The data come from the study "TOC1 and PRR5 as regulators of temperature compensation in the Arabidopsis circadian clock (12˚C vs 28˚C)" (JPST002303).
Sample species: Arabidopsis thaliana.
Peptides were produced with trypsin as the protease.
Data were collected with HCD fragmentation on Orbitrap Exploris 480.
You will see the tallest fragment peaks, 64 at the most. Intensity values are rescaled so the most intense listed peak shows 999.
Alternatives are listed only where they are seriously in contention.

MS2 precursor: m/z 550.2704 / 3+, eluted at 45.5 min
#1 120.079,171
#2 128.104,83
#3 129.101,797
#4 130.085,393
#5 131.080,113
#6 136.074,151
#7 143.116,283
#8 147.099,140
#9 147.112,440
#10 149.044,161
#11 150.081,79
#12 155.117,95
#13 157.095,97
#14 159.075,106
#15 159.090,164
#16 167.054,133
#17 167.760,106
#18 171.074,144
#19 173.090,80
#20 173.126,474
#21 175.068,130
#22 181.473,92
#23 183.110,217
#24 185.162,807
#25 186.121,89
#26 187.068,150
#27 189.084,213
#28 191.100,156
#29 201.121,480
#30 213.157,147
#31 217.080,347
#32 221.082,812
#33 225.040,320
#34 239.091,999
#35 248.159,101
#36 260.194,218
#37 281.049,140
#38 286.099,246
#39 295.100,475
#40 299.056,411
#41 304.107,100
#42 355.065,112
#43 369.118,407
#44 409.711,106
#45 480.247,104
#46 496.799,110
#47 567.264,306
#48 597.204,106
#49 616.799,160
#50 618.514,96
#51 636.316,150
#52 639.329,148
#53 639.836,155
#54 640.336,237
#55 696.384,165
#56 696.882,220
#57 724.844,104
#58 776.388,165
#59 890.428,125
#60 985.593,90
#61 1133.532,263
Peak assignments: 147.112 [y1 +K], 260.194 [y2 +I], 639.329 [y5 +YDT], 776.388 [y6 +H], 890.428 [y7 +N], 1133.532 [y9 +GW], 567.264 [y9++], 616.799 [y10++ +V], 724.844 [y12++ +SE], 201.121 [b2 +LS], 129.101 [y1-H2O], 130.085 [y1-NH3], 183.110 [b2-H2O], 173.126 [a2], 136.074 [imm(Y)], 159.090 [imm(W)]
Best candidate: LSSEVGWNHYDTIK - 99%
PTMs: none
Molecular formula: C74H109N19O24
Calculated monoisotopic mass: 1647.7893 Da
Error: +0.1 ppm
Matched intensity: 32%
Backbone bonds with an ion: 8 of 13
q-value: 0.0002
Precursor neutral mass: 1647.789 Da